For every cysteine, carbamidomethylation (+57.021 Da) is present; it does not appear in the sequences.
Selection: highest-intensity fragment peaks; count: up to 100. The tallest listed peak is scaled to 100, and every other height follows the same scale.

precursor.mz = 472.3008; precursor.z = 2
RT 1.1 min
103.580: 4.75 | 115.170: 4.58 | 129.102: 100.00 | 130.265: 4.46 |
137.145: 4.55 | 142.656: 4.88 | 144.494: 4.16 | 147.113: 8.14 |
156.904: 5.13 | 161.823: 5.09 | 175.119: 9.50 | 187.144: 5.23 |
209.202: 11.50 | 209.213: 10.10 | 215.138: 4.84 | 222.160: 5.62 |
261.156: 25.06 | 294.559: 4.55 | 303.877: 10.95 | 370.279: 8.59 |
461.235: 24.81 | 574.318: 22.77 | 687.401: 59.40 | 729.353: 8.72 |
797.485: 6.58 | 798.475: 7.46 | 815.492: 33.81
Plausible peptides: {"KKIIAENK": "99%"}
Modifications: none; Monoisotopic mass: 942.5862 Da; Error: +0.9 ppm; Share of listed intensity explained: 73%; Bond coverage: 6 of 7; Protein's organism: Homo sapiens; Neutral mass: 942.587 Da; Order not shown by the fragments: A5-E6
Annotated peaks: 129.102 y1-H2O; 687.401 y6; 815.492 y7; 261.156 y2; 461.235 y4; 574.318 y5; 370.279 b3; 147.113 y1; 798.475 y7-NH3; 797.485 b7

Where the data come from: Species sampled: Homo sapiens. Conditions of this sample: material: right atrium biopsy; clinical group: mitral valve regurgitation; fraction: 12. Peptides were generated by digestion with trypsin. Instrument and fragmentation method: Q Exactive, HCD.